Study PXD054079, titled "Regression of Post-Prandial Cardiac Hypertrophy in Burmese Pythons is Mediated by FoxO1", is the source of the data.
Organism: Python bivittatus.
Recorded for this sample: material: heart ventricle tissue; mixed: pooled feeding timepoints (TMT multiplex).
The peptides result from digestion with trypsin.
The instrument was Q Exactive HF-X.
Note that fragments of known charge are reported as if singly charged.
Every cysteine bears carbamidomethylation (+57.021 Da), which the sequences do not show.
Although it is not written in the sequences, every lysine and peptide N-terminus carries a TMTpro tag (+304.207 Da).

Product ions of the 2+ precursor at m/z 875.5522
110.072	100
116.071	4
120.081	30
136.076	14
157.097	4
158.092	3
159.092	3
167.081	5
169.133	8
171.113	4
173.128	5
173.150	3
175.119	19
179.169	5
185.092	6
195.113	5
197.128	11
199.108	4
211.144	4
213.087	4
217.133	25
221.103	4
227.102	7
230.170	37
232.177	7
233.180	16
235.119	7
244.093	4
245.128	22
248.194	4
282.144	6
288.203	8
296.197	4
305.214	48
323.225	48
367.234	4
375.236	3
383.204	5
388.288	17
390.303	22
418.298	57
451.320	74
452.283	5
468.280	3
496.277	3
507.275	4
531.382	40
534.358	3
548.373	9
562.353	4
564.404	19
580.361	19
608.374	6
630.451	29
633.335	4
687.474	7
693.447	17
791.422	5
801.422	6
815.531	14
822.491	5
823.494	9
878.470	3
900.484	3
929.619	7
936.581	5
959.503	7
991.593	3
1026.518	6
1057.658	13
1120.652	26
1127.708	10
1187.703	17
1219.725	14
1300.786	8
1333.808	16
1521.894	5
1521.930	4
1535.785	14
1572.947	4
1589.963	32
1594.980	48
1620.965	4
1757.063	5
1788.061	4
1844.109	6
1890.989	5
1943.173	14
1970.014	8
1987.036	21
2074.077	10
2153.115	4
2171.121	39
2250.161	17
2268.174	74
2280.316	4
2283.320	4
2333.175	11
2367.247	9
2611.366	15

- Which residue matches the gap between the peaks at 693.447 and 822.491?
  Observed 129.044, residue mass 129.043, matched to glutamate (E).

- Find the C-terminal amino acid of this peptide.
  K, lysine.

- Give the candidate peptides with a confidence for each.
  ILVGQLEEIK
Match confidence: 99%

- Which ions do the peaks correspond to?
  y(1) +K = 451.320, y(2) +I = 564.404, y(3) +E = 693.447, y(4) +E = 822.491, y(7) +GQL = 1120.652, y(8) +V = 1219.725, b(1) +I = 418.298, b(2) +L = 531.382, b(3) +V = 630.451, b(4) +G = 687.474, b(5) +Q = 815.531, b(7) +LE = 1057.658, a(1) = 390.303, intact tag = 305.214

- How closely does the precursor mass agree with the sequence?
  By calculation the m/z is 875.5521, which means an error of +0.1 ppm.